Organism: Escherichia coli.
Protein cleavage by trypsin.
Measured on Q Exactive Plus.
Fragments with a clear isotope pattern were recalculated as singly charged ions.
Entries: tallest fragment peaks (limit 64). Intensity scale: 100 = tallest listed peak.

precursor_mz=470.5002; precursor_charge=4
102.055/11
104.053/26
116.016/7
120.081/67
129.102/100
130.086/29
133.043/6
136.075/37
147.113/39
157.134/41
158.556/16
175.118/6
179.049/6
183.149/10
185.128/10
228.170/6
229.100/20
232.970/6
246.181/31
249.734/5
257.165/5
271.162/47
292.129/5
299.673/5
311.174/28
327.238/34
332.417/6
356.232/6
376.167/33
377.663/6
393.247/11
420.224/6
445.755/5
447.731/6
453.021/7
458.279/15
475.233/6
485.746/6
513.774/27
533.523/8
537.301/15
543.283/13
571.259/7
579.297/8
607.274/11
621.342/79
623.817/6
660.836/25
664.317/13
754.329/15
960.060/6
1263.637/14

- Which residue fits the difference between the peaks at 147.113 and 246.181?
  Here the gap is 99.068, a match for valine (V) with its residue mass of 99.068.

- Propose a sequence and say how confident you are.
  KVVMTGPSKDNTPMFVK
Conf.: 0.99
Close rivals: -

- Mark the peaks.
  [(129.102, "y1-H2O"), (621.342, "y5"), (120.081, "immonium F"), (271.162, "b5-H2O(2+)"), (147.113, "y1"), (327.238, "b3"), (376.167, "PMF internal"), (246.181, "y2"), (130.086, "y1-NH3"), (311.174, "y5(2+)"), (104.053, "immonium M"), (660.836, "y12(2+)"), (229.100, "PM internal"), (458.279, "b4"), (1263.637, "y11"), (393.247, "y3"), (579.297, "b11(2+)"), (420.224, "b12(3+)"), (228.170, "b2"), (299.673, "b6-H2O(2+)")]

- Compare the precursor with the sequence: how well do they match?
  The theoretical value, m/z 470.5009, yields a relative error of -1.4 ppm.

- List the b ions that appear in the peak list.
  b2, b3, b4, b11 and b12.

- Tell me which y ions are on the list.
  y1, y2, y3, y5, y11 and y12.